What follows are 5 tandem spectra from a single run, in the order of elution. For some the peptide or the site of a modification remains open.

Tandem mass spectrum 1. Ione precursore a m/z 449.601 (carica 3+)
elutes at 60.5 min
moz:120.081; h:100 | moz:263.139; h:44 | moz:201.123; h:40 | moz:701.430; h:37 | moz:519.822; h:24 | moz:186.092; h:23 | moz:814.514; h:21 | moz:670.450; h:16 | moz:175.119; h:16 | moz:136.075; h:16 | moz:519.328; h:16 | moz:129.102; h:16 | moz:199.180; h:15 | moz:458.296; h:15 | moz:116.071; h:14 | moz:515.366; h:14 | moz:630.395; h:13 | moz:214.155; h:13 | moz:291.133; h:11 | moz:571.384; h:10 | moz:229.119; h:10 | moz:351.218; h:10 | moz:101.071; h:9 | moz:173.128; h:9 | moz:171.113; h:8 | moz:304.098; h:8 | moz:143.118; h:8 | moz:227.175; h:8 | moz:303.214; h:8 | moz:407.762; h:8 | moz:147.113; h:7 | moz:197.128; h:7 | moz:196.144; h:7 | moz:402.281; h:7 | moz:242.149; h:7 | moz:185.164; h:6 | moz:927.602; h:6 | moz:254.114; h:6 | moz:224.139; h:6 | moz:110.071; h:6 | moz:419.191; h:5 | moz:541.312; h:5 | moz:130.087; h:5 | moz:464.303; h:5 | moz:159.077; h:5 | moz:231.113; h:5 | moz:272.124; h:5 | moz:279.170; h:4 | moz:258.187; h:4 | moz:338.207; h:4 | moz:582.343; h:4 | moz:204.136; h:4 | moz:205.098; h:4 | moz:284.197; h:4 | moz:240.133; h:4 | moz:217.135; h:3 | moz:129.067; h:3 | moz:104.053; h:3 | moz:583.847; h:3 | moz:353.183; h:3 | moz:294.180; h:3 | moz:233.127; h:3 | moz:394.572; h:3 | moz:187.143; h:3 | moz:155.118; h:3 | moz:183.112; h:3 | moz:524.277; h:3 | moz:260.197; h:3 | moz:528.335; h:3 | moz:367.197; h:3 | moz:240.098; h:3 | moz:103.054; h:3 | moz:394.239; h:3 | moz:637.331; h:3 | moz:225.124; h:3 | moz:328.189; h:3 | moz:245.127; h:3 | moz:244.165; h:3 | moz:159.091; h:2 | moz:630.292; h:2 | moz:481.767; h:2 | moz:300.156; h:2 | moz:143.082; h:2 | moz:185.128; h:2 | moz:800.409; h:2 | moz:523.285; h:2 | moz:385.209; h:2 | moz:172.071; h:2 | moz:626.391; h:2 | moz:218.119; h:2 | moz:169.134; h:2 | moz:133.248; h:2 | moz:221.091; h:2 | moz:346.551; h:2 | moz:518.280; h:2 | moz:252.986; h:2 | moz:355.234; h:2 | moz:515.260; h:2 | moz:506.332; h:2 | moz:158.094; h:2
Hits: {"MVMGLGAQGKLIK picked at isotope +1": "35%"}
Annotated peaks:
147.113 y1 +K
260.197 y2 +I
187.143 y3²⁺ +L
814.514 y8
407.762 y8²⁺
927.602 y9 +L
464.303 y9²⁺
231.113 b2 +MV
129.102 y1-H2O
130.087 y1-NH3
101.071 immonium Q
104.053 immonium M

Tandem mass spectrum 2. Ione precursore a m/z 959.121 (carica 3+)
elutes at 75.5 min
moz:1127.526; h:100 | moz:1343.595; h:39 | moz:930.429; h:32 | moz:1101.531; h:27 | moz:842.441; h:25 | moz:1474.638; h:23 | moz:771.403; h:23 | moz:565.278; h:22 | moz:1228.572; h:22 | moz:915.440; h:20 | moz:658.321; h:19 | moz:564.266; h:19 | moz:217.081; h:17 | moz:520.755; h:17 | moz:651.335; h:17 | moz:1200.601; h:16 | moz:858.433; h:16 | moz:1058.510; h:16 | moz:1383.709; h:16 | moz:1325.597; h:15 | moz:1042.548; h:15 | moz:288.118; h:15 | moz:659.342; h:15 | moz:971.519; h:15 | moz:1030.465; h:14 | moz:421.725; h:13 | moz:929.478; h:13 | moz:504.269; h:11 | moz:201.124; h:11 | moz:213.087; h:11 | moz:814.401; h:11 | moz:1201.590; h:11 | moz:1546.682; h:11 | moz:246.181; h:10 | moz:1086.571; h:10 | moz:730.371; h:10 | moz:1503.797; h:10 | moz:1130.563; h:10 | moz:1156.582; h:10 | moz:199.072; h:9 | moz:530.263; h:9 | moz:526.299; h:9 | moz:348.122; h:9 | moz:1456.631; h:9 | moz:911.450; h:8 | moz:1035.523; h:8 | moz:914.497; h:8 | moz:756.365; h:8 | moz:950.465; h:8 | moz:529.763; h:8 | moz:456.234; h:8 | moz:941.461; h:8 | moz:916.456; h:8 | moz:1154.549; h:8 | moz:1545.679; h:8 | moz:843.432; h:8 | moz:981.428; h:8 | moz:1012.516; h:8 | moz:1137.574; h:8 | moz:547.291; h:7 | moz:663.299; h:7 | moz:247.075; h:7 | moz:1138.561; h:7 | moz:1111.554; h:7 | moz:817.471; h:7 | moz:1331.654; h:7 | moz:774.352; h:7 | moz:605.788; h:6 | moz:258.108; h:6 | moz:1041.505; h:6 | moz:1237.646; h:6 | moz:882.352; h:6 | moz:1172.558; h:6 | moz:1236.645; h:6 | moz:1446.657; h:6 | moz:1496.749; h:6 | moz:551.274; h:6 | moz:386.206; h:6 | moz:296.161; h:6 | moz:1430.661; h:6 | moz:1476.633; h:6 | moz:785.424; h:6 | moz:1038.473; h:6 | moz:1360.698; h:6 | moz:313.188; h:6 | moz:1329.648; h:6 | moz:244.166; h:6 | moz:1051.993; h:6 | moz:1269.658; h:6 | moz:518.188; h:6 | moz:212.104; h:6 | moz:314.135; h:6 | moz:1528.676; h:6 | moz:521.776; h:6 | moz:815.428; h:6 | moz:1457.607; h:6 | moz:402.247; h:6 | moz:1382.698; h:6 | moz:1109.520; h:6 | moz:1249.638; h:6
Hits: {"LSPPTYAQIASEAAMDTPDTYFEEVK picked at isotope +1": "99%"}
Bond coverage: 17 of 25
Annotated peaks:
246.181 y2 +VK
504.269 y4 +EE
651.335 y5 +F
814.401 y6 +Y
915.440 y7 +T
1030.465 y8 +D
1127.526 y9 +P
564.266 y9²⁺
1228.572 y10 +T
1343.595 y11 +D
1474.638 y12 +M
1545.679 y13 +A
201.124 b2 +LS
659.342 b6
730.371 b7 +A
858.433 b8 +Q
971.519 b9 +I
1042.548 b10 +A
1329.648 b13 +SEA
1109.520 y9-H2O
605.788 y10-H2O²⁺
1325.597 y11-H2O
663.299 y11-H2O²⁺
1456.631 y12-H2O
1457.607 y12-NH3
1528.676 y13-NH3
1382.698 b14-H2O
288.118 int(ASE)
296.161 int(PPT)
313.188 int(AQI)
314.135 int(DTP)
348.122 int(MDT)
530.263 int(PPTYA)
658.321 int(PPTYAQ)
1383.709 b14-H2O isotope
1546.682 y13 isotope

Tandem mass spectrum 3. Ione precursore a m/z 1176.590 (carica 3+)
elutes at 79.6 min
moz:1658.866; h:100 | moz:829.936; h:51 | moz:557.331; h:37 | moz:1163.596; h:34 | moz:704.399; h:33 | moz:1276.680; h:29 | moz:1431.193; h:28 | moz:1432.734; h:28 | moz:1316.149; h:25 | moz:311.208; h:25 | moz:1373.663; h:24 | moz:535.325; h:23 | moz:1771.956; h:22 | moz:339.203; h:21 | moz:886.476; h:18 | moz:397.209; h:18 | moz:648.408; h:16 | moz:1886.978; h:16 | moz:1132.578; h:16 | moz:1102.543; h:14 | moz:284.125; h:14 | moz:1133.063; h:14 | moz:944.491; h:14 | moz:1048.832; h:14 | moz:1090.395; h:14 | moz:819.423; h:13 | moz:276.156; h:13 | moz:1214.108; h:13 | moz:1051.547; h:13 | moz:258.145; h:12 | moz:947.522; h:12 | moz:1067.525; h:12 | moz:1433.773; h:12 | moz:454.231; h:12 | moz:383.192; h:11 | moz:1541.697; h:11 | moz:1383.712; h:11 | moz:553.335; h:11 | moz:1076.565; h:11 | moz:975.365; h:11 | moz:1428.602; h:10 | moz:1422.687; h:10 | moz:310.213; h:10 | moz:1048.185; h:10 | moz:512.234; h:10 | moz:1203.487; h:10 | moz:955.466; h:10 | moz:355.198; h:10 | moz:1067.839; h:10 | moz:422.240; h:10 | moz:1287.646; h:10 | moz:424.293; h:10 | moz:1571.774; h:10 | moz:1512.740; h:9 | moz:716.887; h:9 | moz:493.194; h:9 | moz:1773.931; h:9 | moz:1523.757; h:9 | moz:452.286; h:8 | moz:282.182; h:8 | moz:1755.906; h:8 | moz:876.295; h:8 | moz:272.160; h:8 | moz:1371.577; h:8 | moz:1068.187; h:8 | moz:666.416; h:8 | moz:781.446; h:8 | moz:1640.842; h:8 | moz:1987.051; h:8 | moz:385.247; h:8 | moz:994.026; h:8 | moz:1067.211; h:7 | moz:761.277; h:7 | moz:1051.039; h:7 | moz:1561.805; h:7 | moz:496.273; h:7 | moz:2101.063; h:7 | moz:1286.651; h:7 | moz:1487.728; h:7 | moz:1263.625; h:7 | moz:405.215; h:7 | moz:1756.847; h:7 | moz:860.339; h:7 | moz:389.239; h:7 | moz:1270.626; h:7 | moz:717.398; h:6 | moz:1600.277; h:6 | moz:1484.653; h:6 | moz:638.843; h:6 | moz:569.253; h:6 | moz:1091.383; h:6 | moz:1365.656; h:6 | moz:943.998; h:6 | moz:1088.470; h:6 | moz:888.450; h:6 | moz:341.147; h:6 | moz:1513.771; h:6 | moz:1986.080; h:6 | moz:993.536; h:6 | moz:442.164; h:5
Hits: {"LTIGPAIDN(+0.98)GFYYDVDLPEGVISEKDFPAIEK picked at isotope +1": "90%"}
Bond coverage: 25 of 31
Annotated peaks:
276.156 y2 +EK
389.239 y3 +I
557.331 y5 +PA
704.399 y6 +F
819.423 y7 +D
947.522 y8 +K
1076.565 y9 +E
1163.596 y10 +S
1276.680 y11 +I
638.843 y11²⁺
716.887 y13²⁺ +GV
1561.805 y14 +E
1658.866 y15 +P
829.936 y15²⁺
1771.956 y16 +L
886.476 y16²⁺
1886.978 y17 +D
943.998 y17²⁺
993.536 y18²⁺ +V
2101.063 y19 +D
1051.039 y19²⁺
1132.578 y20²⁺ +Y
1214.108 y21²⁺ +Y
1287.646 y22²⁺ +F
1316.149 y23²⁺ +G
1373.663 y24²⁺ +N(+0.98)
1431.193 y25²⁺ +D
1487.728 y26²⁺ +I
1571.774 y28²⁺ +PA
1600.277 y29²⁺ +G
385.247 b4
553.335 b6 +PA
666.416 b7 +I
781.446 b8 +D
1263.625 b12
1541.697 b14 +YD
258.145 y2-H2O
1640.842 y15-H2O
310.213 b3-H2O
535.325 b6-H2O
648.408 b7-H2O
272.160 int(TIG)
282.182 int(PAI)
284.125 int(PEG)
339.203 int(IGPA)
383.192 int(PEGV)
397.209 int(PAID)
442.164 int(YYD)
493.194 int(YDVD)
512.234 int(PAIDN(+0.98))
569.253 int(PAIDN(+0.98)G)
944.491 y17²⁺ isotope
1051.547 y19²⁺ isotope

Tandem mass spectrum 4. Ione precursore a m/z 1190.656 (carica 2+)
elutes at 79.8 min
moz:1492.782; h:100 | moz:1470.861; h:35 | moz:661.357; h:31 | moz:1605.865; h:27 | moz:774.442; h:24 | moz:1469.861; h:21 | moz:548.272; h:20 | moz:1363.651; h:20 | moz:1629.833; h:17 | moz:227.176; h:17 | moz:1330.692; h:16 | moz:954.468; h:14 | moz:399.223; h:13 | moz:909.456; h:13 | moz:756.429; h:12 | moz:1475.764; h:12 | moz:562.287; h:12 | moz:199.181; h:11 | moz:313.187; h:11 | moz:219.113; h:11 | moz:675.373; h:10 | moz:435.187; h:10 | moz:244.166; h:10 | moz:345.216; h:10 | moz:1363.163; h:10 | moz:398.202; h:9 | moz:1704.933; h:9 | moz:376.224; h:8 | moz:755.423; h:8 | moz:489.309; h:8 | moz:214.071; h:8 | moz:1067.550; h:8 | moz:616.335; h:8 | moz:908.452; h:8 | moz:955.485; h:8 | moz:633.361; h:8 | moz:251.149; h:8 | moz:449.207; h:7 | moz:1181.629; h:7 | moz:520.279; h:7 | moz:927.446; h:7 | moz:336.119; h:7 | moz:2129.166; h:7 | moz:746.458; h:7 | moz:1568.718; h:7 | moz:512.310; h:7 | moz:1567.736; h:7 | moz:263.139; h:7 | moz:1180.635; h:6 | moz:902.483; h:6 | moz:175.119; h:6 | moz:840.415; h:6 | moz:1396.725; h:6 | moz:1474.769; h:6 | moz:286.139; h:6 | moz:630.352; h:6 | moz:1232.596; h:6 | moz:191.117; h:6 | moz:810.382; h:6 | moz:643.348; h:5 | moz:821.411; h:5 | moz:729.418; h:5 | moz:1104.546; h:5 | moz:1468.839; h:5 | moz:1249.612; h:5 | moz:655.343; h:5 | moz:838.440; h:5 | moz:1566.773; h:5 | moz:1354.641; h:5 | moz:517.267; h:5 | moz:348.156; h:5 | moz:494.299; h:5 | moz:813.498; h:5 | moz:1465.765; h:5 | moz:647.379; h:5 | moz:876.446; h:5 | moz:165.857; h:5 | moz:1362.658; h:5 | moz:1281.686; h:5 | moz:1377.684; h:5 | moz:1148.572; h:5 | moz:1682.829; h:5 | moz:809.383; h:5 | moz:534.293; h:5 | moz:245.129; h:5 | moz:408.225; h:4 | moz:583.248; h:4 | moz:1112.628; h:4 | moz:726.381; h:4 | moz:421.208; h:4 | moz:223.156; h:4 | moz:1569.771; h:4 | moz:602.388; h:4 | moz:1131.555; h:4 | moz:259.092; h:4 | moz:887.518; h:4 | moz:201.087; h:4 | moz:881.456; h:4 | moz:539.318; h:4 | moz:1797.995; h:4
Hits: {"ILLGDYVLPNTLINNAYFTPK picked at isotope +1": "99%"}
Bond coverage: 13 of 20
Annotated peaks:
244.166 y2 +PK
345.216 y3 +T
655.343 y5 +YF
726.381 y6 +A
954.468 y8 +NN
1067.550 y9 +I
1180.635 y10 +L
1281.686 y11 +T
1492.782 y13 +PN
1605.865 y14 +L
1704.933 y15 +V
227.176 b2 +IL
512.310 b5 +LGD
675.373 b6 +Y
774.442 b7 +V
887.518 b8 +L
1474.769 y13-H2O
1475.764 y13-NH3
494.299 b5-H2O
756.429 b7-H2O
199.181 a2
647.379 a6
1181.629 precursor-NH3²⁺
286.139 int(LGD)
336.119 int(GDY)
376.224 int(YVL)
399.223 int(LLGD)
435.187 int(GDYV)
449.207 int(LGDY)
539.318 int(PNTLI)

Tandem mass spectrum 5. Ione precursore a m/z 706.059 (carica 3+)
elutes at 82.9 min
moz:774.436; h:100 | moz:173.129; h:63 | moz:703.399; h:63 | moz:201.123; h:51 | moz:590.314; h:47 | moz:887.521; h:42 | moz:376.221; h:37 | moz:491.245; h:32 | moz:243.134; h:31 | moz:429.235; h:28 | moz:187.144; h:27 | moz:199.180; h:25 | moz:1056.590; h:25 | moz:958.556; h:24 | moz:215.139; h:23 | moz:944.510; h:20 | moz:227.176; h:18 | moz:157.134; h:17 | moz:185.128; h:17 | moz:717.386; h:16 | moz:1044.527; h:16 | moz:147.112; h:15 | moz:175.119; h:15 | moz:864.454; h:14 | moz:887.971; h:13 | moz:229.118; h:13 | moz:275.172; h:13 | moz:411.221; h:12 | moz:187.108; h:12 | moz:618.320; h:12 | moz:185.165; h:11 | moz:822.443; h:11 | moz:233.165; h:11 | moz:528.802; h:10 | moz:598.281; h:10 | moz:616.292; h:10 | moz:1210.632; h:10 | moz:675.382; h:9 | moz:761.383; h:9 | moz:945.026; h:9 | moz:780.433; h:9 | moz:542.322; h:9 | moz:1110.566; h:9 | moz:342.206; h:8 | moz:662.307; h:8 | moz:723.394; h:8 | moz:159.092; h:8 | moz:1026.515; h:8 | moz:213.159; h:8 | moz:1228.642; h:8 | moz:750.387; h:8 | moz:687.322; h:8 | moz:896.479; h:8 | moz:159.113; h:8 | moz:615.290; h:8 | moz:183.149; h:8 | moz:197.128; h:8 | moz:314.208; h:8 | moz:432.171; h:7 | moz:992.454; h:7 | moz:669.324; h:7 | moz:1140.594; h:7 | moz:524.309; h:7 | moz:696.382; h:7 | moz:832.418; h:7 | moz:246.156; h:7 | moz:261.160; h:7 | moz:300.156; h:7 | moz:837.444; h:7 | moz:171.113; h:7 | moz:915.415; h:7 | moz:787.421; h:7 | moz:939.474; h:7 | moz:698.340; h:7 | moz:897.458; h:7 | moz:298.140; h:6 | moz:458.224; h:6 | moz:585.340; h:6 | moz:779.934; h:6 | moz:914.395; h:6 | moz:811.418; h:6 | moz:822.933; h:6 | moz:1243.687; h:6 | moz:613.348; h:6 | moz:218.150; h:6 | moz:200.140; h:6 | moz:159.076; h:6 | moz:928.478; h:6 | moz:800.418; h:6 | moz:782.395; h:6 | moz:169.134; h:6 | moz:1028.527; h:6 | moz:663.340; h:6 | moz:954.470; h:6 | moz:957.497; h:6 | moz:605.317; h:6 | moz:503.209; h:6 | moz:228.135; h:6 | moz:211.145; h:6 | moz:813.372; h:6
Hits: {"SILDIATGTGDLAIALVDTGAK picked at isotope +1": "99%"}
Bond coverage: 17 of 21
Annotated peaks:
147.112 y1 +K
218.150 y2 +A
275.172 y3 +G
376.221 y4 +T
491.245 y5 +D
590.314 y6 +V
703.399 y7 +L
774.436 y8 +A
887.521 y9 +I
958.556 y10 +A
1243.687 y13 +GDL
787.421 y17²⁺
201.123 b2 +SI
314.208 b3 +L
429.235 b4 +D
542.322 b5 +I
613.348 b6 +A
1044.527 b11
1228.642 b13 +LA
200.140 y2-H2O
411.221 b4-H2O
524.309 b5-H2O
1026.515 b11-H2O
1210.632 b13-H2O
173.129 a2
157.134 int(IA-CO)
159.076 int(TG)
185.128 int(IA)
185.165 int(LV-CO)
199.180 int(IL-CO)
213.159 int(LV)
227.176 int(IL)
229.118 int(LD)
300.156 int(DIA)

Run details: Sample: Maribacter sp. MAR_2009_72. The study asks how particle-associated Maribacter strains degrade laminarin without a canonical polysaccharide utilization locus. Maribacter sp. MAR_2009_72 was grown on limiting casamino acids alone or with added laminarin, glucose or galactose, in triplicate cultures, and whole-cell proteomes were compared. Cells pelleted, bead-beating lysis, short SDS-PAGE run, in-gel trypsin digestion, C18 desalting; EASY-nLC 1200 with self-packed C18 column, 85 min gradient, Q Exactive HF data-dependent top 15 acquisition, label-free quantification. Recorded for this sample: strain: MAR_2009_72 (DSM 29384); material: cells; medium: HaHa_100V with 0.3 g/L casamino acids; treatment: galactose; dose: 2 g/L; time: harvest at OD600 0.25. Proteolysis was carried out with trypsin. Spectra were recorded on Q Exactive HF using HCD fragmentation.